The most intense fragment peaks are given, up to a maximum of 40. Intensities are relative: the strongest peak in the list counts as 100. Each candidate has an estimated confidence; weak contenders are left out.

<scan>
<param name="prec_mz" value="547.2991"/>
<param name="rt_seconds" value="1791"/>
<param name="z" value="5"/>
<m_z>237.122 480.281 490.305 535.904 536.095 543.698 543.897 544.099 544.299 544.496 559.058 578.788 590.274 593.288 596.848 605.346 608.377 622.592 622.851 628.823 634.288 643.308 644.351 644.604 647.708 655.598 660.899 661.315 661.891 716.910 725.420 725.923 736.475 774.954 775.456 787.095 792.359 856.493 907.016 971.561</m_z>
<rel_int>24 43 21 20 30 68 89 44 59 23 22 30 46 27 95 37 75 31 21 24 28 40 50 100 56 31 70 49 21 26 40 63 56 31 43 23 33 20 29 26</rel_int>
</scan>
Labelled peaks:
- 480.28: y4
- 608.38: y5
- 736.48: y6
- 596.85: y10 2+
- 660.90: y11 2+
- 725.42: y12 2+
- 774.95: y13 2+
- 856.49: y14 2+
- 907.02: y15 2+
- 647.71: y16 3+
- 787.10: y20 3+
- 590.27: b6
- 661.32: b7
- 792.36: b8
- 716.91: y12-NH3 2+
- 643.31: b7-H2O
- 543.70: precursor-H2O 5+
- 543.90: precursor-NH3 5+
- 544.10: precursor-NH3 5+ isotope
- 544.30: precursor-NH3 5+ 2nd isotope
- 544.50: precursor-NH3 5+ 3rd isotope
- 725.92: y12 2+ isotope
- 775.46: y13 2+ isotope
Assignment: GTSKESAMKTYVEKVDELKKKYGI, 99%
Chemical formula: C121H202N30O39S | Theoretical neutral mass: 2731.4466 Da | Share of listed intensity explained: 67% | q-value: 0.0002 | Source protein: Acyl-CoA-binding protein (Dbi, P31786) | Protein positions: 64-87

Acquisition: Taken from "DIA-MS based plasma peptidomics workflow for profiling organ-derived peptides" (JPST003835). The material is from Mus musculus. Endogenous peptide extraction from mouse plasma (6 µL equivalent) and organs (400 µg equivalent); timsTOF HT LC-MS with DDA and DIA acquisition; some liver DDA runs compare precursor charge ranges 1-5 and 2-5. Conditions of this sample: material: liver; extract: endogenous peptide extract. Was there a digestion step? No, the peptides were measured without protease treatment. MS/MS acquired on timsTOF HT.